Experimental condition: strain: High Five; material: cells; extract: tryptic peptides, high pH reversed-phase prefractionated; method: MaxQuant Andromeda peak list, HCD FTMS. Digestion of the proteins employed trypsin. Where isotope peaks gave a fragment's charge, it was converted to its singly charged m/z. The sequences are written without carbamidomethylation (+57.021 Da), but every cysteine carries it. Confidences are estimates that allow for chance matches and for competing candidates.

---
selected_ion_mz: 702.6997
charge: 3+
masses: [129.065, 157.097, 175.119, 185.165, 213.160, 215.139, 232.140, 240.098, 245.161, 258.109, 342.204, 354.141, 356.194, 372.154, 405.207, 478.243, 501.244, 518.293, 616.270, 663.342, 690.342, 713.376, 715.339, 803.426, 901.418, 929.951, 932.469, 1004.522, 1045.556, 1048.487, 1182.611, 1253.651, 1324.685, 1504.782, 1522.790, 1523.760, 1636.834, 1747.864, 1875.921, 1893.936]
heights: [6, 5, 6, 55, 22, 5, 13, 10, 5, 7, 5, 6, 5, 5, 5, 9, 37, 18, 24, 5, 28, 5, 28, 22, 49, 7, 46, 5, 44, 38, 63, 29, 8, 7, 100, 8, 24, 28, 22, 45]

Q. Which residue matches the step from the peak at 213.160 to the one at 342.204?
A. The observed gap, 129.044, agrees with the residue mass of glutamate (E), 129.043.

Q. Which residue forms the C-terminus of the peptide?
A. R, that is, arginine.

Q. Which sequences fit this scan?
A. {"VIEQNPTAAHIEIGDLTER": 0.99}

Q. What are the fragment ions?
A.
ion	m/z
y14+	1522.79
y10+	1182.61
a2+	185.17
y8+	932.47
y17+	1893.94
y9+	1045.56
y11+	1253.65
y6+	690.34
y16-NH3+	1747.86
y15+	1636.83
y17-H2O+	1875.92
y7+	803.43
b2+	213.16
y4+	518.29
internal EQ-H2O	240.10
internal PTAAH	478.24
y12+	1324.69
y14-H2O+	1504.78
internal EQ	258.11
y1+	175.12
internal EQN-H2O	354.14
internal LT	215.14
b6-H2O+	663.34
b3+	342.20
y3+	405.21
internal EQN	372.15
y13++	713.38